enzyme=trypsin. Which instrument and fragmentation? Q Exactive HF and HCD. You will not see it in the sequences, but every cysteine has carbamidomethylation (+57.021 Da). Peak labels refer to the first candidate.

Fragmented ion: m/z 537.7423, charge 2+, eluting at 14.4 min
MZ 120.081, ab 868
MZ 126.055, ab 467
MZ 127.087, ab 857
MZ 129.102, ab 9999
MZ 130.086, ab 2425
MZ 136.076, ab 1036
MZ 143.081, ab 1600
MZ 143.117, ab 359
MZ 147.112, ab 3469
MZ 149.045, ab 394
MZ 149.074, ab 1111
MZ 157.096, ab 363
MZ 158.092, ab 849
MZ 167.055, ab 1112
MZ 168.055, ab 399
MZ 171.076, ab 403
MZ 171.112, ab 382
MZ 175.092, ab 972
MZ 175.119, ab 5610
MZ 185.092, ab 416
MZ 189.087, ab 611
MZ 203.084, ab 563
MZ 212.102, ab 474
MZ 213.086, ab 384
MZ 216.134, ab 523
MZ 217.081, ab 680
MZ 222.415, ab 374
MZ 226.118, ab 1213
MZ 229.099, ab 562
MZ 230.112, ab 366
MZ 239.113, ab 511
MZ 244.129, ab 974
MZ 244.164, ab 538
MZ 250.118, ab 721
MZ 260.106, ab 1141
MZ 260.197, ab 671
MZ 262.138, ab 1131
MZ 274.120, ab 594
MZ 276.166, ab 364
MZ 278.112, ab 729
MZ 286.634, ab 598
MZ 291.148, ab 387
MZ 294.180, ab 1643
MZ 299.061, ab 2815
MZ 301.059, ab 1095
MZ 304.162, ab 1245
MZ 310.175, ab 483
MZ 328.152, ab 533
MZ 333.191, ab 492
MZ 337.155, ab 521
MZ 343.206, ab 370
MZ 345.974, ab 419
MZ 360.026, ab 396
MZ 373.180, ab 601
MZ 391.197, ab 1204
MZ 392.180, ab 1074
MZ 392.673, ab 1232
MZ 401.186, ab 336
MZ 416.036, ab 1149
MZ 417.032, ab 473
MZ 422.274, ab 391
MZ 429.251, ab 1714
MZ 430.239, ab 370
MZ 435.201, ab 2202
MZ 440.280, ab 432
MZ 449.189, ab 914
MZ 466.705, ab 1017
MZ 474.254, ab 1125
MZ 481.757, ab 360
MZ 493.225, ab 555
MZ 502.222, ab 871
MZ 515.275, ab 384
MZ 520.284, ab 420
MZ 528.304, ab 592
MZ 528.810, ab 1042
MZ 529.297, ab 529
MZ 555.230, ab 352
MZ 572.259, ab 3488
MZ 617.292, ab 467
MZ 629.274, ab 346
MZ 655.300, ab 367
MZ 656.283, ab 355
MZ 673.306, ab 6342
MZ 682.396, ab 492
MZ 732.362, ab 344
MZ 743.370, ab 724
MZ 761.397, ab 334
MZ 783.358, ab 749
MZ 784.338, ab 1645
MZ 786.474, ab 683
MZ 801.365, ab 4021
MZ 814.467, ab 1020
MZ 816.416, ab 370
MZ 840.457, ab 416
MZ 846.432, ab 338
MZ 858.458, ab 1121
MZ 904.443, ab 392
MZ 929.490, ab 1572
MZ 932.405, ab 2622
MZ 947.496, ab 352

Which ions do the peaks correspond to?
143.08 → b2+
158.09 → y1-NH3+
175.12 → y1+
274.12 → b3+
286.63 → y4++
304.16 → y2+
328.15 → y5-H2O++
337.16 → y5++
392.18 → y6-H2O++
392.67 → y6-NH3++
401.19 → y6++
435.20 → y3+
466.71 → y7++
502.22 → y8++
555.23 → y4-NH3+
572.26 → y4+
655.30 → y5-H2O+
656.28 → y5-NH3+
673.31 → y5+
783.36 → y6-H2O+
784.34 → y6-NH3+
801.37 → y6+
932.41 → y7+

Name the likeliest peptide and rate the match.
AAMQTHMER
Match confidence: confident